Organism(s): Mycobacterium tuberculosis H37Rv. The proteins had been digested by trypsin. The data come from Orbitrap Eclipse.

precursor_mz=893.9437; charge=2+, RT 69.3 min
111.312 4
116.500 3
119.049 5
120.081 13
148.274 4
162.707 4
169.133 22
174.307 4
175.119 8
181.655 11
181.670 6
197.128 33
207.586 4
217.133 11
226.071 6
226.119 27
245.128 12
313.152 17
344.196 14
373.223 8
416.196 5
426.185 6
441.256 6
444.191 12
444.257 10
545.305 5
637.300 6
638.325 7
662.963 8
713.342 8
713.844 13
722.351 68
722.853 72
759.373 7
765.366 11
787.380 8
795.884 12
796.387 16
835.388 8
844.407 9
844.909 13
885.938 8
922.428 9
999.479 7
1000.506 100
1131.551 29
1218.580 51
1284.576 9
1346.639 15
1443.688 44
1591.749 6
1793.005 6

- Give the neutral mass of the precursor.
  1785.873 Da [(m/z − 1.00728) × 2].

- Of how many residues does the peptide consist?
  It contains 16 residues.

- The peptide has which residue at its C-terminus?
  Arginine, written R.

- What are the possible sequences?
  1. VPFPQSMPTQETAPTR, 0.99

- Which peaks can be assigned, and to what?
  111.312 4 unknown
116.500 3 unknown
119.049 5 unknown
120.081 13 Imm-F
148.274 4 unknown
162.707 4 unknown
169.133 22 a2
174.307 4 unknown
175.119 8 y1
181.655 11 unknown
181.670 6 unknown
197.128 33 b2
207.586 4 unknown
217.133 11 int PF-CO
226.071 6 unknown
226.119 27 int PQ
245.128 12 int PF
313.152 17 int PQS
344.196 14 b3
373.223 8 y3
416.196 5 unknown
426.185 6 unknown
441.256 6 b4
444.191 12 int PQSM
444.257 10 y4
545.305 5 y5
637.300 6 unknown
638.325 7 b6-H2O
662.963 8 unknown
713.342 8 y13-H2O++
713.844 13 y13-NH3++
722.351 68 y13++
722.853 72 y13++ 13C
759.373 7 unknown
765.366 11 unknown
787.380 8 b7
795.884 12 y14++
796.387 16 y14++ 13C
835.388 8 unknown
844.407 9 y15++
844.909 13 y15++ 13C
885.938 8 unknown
922.428 9 unknown
999.479 7 unknown
1000.506 100 y9
1131.551 29 y10
1218.580 51 y11
1284.576 9 unknown
1346.639 15 y12
1443.688 44 y13
1591.749 6 unknown
1793.005 6 unknown

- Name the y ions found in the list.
  y1, y3, y4, y5, y9, y10, y11, y12, y13, y14 and y15.

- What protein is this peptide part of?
  Phospholipase C B (plcB, P9WIB3), residues 499 to 514.

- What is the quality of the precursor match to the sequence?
  The m/z calculates to 893.9433, so the error is +0.5 ppm.